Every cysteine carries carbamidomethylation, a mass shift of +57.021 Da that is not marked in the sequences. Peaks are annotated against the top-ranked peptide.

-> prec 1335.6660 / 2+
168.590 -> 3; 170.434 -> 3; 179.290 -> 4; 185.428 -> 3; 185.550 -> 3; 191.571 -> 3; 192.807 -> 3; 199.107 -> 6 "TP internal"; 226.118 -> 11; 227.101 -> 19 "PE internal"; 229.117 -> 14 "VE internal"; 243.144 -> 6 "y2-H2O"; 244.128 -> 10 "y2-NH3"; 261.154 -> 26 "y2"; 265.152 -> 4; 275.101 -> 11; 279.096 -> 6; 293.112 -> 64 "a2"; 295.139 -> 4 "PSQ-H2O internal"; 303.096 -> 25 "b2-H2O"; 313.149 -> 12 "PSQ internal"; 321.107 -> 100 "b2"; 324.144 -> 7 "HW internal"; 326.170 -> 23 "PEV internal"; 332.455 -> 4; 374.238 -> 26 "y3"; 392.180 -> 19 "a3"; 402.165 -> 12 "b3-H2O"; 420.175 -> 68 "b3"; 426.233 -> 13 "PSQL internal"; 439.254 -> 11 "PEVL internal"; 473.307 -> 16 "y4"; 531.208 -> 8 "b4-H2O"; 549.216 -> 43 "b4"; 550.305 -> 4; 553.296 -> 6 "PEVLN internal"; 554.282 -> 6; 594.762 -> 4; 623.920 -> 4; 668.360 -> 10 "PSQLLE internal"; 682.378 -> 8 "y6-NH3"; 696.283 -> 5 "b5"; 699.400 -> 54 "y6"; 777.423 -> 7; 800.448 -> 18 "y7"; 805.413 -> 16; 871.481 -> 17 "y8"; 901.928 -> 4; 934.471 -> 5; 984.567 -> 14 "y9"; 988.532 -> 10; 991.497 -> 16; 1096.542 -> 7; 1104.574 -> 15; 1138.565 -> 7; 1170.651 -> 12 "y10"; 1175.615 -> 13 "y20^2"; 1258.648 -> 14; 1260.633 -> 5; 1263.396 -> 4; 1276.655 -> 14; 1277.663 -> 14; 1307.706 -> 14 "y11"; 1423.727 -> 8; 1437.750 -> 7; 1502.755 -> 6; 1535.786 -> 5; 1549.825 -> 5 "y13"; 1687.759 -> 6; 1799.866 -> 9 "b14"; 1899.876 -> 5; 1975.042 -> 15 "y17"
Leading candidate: (+42.01)-DYVEFPSQLLEHWLATPEVLNK
ID confidence: 85%
Alternatives: none
Formula: C125H184N28O37; Monoisotopic mass: 2669.3377 Da; Precursor mass error: -7.6 ppm; Cleavages seen: 14 of 21; Protein: Peptidyl-dipeptidase Dcp (Fjoh_1608, A5FJI3); Protein's organism: Flavobacterium johnsoniae

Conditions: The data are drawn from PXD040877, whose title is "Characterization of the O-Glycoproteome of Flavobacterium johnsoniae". Sample: Flavobacterium johnsoniae UW101. Experimental condition: strain: UW101; material: soluble fraction; extract: SDS-PAGE gel bands, trypsin digest. Cleaved with trypsin. Instrument of acquisition: Orbitrap Fusion Lumos.